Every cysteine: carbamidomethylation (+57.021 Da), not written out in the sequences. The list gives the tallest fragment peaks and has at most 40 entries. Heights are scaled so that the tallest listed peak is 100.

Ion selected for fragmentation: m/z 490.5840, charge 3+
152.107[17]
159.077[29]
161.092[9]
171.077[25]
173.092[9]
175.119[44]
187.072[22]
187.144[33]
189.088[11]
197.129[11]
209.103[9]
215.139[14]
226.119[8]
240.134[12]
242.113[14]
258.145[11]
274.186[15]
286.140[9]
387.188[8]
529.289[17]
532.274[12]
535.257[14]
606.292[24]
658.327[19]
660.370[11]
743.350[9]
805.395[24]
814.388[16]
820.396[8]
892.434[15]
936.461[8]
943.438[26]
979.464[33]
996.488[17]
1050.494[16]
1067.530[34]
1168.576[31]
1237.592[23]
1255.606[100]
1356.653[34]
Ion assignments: 535.257: y4+ | 606.292: y5+ +A | 743.350: y6+ +H | 814.388: y7+ +A | 943.438: y8+ +E | 187.072: b2+ +DA | 286.140: b3+ +V | 387.188: y3-NH3+ | 159.077: a2+ | 258.145: a3+
Top hit: DAVIKEAHAMQEK (99%)
PTMs: none
Elemental formula: C62H104N18O21S
Theoretical neutral mass: 1468.7344 Da
Precursor mass error: -2.9 ppm
Intensity explained: 21%
Cleavages seen: 7 of 12
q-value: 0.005

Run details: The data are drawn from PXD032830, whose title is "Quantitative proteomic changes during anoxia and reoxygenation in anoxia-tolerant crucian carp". Conditions of this sample: organism: Carassius carassius. Proteins were subjected to digestion with trypsin. Instrument of acquisition: Q Exactive.